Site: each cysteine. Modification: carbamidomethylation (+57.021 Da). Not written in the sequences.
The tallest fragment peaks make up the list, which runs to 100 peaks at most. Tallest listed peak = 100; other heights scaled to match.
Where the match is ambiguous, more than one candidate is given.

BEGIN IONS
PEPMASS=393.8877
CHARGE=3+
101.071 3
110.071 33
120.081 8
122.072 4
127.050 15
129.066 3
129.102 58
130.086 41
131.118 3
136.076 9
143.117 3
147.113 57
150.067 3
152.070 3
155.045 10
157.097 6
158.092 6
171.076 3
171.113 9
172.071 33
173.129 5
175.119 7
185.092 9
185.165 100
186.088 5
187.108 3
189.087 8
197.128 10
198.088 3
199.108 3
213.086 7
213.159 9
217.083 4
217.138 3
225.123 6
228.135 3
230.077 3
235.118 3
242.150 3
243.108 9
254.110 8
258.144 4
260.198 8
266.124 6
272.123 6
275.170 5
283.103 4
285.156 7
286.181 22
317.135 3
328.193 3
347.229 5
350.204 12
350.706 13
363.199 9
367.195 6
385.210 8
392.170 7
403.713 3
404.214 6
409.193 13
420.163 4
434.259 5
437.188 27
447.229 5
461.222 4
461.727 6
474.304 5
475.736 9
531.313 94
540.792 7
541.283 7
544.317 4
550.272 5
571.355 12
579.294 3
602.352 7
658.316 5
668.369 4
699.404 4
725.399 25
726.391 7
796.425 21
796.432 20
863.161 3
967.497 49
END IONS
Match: VLGNAGHPSSLK
ID confidence: confident, 99%
Precursor error: +0.4 ppm
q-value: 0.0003
Protein's organism: Danio rerio
Residues whose order the peaks leave open: G3-N4
Peak assignments: 147.113 y1+, 260.198 y2+, 347.229 y3+, 434.259 y4+, 531.313 y5+, 668.369 y6+, 725.399 y7+, 363.199 y7++, 796.432 y8+, 967.497 y10+, 540.792 y11++, 213.159 b2+, 129.102 y1-H2O+, 130.086 y1-NH3+, 447.229 y9-NH3++, 475.736 y10-NH3++, 367.195 b4-NH3+, 185.165 a2+, 101.071 internal-AG-CO, 129.066 internal-AG, 143.117 internal-LG-CO, 157.097 internal-PS-CO, 158.092 internal-NA-CO, 171.113 internal-LG, 172.071 internal-GN, 185.092 internal-PS, 186.088 internal-NA, 235.118 internal-HP, 243.108 internal-GNA, 266.124 internal-AGH, 272.123 internal-PSS, 285.156 internal-LGN, 385.210 internal-PSSL, 110.071 Imm-H

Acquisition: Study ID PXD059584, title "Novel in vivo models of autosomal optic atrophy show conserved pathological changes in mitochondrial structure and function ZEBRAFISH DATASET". Sample organism: Danio rerio. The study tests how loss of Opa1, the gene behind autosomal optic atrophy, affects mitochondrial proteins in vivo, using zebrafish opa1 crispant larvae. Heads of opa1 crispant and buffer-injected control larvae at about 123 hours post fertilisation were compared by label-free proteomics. Sample conditions: material: larval heads. Enzymatic digestion was performed using trypsin. The mass spectrometer used for acquisition was Q Exactive. Multiply charged fragments may be listed at their singly charged m/z, since the data were charge-deconvoluted.